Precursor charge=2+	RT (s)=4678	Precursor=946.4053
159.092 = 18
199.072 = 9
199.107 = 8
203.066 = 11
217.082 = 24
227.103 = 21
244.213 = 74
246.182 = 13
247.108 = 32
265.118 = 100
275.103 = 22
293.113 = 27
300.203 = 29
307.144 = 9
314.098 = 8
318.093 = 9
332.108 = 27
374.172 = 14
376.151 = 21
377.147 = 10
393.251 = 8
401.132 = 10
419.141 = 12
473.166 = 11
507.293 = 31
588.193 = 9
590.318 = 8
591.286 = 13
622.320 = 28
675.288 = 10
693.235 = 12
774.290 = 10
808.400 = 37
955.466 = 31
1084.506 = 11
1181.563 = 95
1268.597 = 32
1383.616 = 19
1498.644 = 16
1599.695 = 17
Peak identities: 265.118 (a2+) | 1181.563 (y9+) | 808.400 (y6+) | 1268.597 (y10+) | 955.466 (y7+) | 507.293 (y4+) | 622.320 (y5+) | 332.108 (internal TDD) | 293.113 (b2+) | 217.082 (internal TD) | 275.103 (b2-H2O+) | 227.103 (internal PE) | 376.151 (b3-H2O+) | 1383.616 (y11+) | 159.092 (imm W) | 1599.695 (y13+) | 1498.644 (y12+) | 374.172 (internal PEF) | 246.182 (y2+) | 591.286 (y9++) | 693.235 (b6-H2O+) | 419.141 (internal TDDS) | 1084.506 (y8+) | 203.066 (internal DS) | 377.147 (internal DNF) | 199.072 (internal TD-H2O) | 318.093 (internal DDS) | 314.098 (internal TDD-H2O) | 199.107 (internal PE-CO) | 393.251 (y3+)
What it could be:
* EYTDDSPEFWDNFVK (confidence 0.99)
Modifications: none
Calculated monoisotopic mass: 1890.7948 Da
Error: +0.6 ppm
Bond coverage: 12 of 14
Species: Entamoeba histolytica
Observed mass: 1890.796 Da
Residues whose order the peaks leave open: E1-Y2, V14-K15

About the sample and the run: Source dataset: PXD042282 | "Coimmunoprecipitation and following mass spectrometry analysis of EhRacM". Material from Entamoeba histolytica HM-1:IMSS was analysed. Experimental condition: strain: HM-1:IMSS; material: trophozoites; genotype: empty vector (pEhEx-HA mock); treatment: DSP crosslinking; medium: BIS medium; extract: anti-HA co-immunoprecipitation eluate. Peptides were produced with trypsin as the protease. Mass spectrometer used: Orbitrap Fusion Lumos.